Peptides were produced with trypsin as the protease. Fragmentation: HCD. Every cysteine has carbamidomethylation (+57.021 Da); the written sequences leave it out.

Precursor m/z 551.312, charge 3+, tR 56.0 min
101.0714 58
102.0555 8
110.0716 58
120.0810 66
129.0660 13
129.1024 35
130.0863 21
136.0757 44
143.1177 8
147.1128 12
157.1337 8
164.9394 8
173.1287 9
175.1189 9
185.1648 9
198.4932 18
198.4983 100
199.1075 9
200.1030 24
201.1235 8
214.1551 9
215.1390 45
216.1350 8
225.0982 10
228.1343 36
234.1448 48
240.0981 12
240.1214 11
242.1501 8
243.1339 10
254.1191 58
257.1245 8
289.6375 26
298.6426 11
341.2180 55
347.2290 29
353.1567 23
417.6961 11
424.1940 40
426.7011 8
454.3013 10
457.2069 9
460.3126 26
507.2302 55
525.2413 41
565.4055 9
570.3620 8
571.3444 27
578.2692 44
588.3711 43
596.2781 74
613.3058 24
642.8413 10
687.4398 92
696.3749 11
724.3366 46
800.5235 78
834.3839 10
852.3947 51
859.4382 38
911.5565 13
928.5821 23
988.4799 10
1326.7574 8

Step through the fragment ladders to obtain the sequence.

The neutral mass calculated from the precursor m/z 551.312 and charge 3+ is 1650.914 Da.

The y ladder begins at 19.018 (water plus a proton) and is read from the C-terminus:
y1 147.1128: +128.0950 = K
y2 234.1448: +87.0320 = S
y3 347.2290: +113.0842 = L/I
y4 460.3126: +113.0836 = L/I
y5 588.3711: +128.0585 = Q
y6 687.4398: +99.0687 = V
y7 800.5235: +113.0837 = L/I
y8 928.5821: +128.0586 = Q
From the final y ion to the whole peptide (MH+): 723.34 = residues left unassigned

For the b series, read from the N-terminus and start from a proton (1.007):
b2 225.0982: +224.0909 = perhaps H + S (order unknown)
b3 353.1567: +128.0585 = Q
b4 424.1940: +71.0373 = A
b5 525.2413: +101.0473 = T
b6 596.2781: +71.0368 = A
b7 724.3366: +128.0585 = Q
b8 852.3947: +128.0581 = Q

Partial sequence: <gap 224.0909>QATAQQLVQLLSK. L = Leu or Ile.

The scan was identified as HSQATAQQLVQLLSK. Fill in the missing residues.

Gap 224.0909 -> HS (224.091)
Peptide mass: 1650.905 Da (calculated).

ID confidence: near certain, 99%
Peak annotations: 101.0714: immonium Q, 110.0716: immonium H, 129.1024: y1-H2O, 130.0863: y1-NH3, 147.1128: y1, 173.1287: int LS-CO, 200.1030: int QA, 201.1235: int LS, 214.1551: int QL-CO, 216.1350: y2-H2O, 225.0982: b2, 228.1343: int VQ, 234.1448: y2, 242.1501: int QL, 254.1191: b5-H2O(2+), 257.1245: int QQ, 289.6375: b6-H2O(2+), 298.6426: b6(2+), 341.2180: int QLV, 347.2290: y3, 353.1567: b3, 417.6961: b8-H2O(2+), 424.1940: b4, 426.7011: b8(2+), 454.3013: int LVQL, 460.3126: y4, 507.2302: b5-H2O, 525.2413: b5, 570.3620: y5-H2O, 571.3444: y5-NH3, 578.2692: b6-H2O, 588.3711: y5, 596.2781: b6, 687.4398: y6, 724.3366: b7, 800.5235: y7, 834.3839: b8-H2O, 852.3947: b8, 911.5565: y8-NH3, 928.5821: y8